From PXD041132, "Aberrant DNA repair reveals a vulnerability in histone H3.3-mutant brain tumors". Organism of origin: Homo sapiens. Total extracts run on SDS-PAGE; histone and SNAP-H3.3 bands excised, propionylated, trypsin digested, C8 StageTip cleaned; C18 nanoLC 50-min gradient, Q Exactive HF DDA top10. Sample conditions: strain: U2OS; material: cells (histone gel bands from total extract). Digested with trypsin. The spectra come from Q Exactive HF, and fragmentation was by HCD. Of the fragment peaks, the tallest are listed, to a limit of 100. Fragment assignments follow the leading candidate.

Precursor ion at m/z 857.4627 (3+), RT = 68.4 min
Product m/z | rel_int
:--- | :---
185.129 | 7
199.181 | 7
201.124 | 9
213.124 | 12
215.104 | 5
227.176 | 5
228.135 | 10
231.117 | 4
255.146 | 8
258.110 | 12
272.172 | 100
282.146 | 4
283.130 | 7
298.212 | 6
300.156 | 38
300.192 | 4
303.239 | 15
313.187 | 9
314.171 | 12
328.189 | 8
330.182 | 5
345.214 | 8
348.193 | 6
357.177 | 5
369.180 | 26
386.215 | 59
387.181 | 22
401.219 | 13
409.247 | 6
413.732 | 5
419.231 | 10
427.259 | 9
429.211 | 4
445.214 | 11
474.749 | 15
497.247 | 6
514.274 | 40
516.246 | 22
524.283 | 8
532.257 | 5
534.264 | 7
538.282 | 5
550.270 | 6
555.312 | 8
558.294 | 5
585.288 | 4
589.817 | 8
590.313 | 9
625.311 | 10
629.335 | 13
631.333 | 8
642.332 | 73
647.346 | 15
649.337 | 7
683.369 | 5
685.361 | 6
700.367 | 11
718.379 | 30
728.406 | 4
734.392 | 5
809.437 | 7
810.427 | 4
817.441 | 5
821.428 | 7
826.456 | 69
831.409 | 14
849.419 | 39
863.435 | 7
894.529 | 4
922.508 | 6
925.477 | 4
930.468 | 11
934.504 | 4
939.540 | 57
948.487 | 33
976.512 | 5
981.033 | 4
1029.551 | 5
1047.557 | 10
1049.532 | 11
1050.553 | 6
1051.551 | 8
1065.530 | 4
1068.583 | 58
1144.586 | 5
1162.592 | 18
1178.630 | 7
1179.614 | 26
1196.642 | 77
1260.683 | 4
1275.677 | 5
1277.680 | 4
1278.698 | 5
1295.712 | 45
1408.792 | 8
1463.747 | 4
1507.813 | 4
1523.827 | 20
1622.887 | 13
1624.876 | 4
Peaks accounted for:
y2: 272.172
y3: 386.215
y4: 514.274
y5: 642.332
y6: 826.456
y6^2: 413.732
y7: 939.540
y8: 1068.583
y9: 1196.642
y10: 1295.712
y11: 1408.792
y12: 1523.827
y13: 1622.887
b2: 300.156
b4: 534.264
b5: 647.346
b6: 718.379
b7: 849.419
b8: 948.487
b8^2: 474.749
b9: 1047.557
b9^2: 524.283
b10: 1162.592
b11: 1275.677
y2-17: 255.146
y4-17: 497.247
y5-17: 625.311
y6-17: 809.437
y7-17: 922.508
y8-17: 1051.551
y9-18: 1178.630
y9-17: 1179.614
y9-18^2: 589.817
y9-17^2: 590.313
b2-18: 282.146
b2-17: 283.130
b3-18: 369.180
b4-18: 516.246
b5-18: 629.335
b6-18: 700.367
b7-18: 831.409
b8-18: 930.468
b9-18: 1029.551
b10-18: 1144.586
a7: 821.428
LA internal: 185.129
VD internal: 215.104
VQ internal: 228.135
MV internal: 231.117
QE internal: 258.110
LK(+56.03) internal: 298.212
K(+56.03)Q internal: 313.187
VVD internal: 314.171
VDI internal: 328.189
SFL-18 internal: 330.182
SFL internal: 348.193
VQE internal: 357.177
K(+56.03)SF-18 internal: 401.219
ELK(+56.03)-18 internal: 409.247
K(+56.03)SF internal: 419.231
ELK(+56.03) internal: 427.259
MVVD internal: 445.214
QELK(+56.03) internal: 555.312
Hits:
1. DK(+56.03)SFLAMVVDIVQELK(+56.03)QQNPR (0.90)
PTMs: propionylation on K2 and propionylation on K16 | Elemental formula: C114H188N30O35S | Monoisotopic mass: 2569.3574 Da | Precursor mass error: +3.4 ppm | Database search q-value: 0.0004 | Protein match: Pyridoxal kinase (PDXK, O00764) | Species: Homo sapiens | Precursor neutral mass: 2569.366 Da